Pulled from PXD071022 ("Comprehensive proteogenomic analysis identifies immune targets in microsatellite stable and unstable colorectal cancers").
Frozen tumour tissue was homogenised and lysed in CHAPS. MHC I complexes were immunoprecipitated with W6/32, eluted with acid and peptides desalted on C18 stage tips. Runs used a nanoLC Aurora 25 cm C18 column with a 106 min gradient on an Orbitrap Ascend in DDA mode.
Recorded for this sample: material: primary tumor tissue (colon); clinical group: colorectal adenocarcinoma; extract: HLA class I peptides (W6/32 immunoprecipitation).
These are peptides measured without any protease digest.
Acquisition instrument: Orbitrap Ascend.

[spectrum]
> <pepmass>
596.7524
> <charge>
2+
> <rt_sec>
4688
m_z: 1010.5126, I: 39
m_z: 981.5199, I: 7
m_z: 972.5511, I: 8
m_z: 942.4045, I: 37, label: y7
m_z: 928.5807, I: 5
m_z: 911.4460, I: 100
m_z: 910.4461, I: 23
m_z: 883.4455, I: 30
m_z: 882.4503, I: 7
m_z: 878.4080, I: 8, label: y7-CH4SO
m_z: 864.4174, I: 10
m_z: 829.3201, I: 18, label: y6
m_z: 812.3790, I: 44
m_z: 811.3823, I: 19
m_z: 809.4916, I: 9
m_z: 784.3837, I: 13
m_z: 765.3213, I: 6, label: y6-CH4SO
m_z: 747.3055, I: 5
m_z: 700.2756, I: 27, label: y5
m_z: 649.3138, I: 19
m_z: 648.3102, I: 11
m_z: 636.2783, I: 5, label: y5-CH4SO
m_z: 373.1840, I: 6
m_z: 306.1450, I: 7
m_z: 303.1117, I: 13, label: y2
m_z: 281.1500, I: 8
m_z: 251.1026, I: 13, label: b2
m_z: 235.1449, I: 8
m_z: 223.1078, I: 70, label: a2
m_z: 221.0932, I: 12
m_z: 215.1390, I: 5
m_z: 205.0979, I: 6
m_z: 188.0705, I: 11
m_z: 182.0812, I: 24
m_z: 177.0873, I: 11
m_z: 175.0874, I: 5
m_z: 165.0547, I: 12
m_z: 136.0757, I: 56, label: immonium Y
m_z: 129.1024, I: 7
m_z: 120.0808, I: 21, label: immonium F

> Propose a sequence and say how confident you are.
SYLESFYHM[Oxidation] - almost certain, 98%

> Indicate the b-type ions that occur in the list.
b2.

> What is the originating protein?
Endoplasmic reticulum aminopeptidase 2 (ERAP2, Q6P179), residues 701 to 709.

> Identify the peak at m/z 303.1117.
m/z: 303.1117 | Ion: y2 | Description: the last 2 residues (HM), charge 1+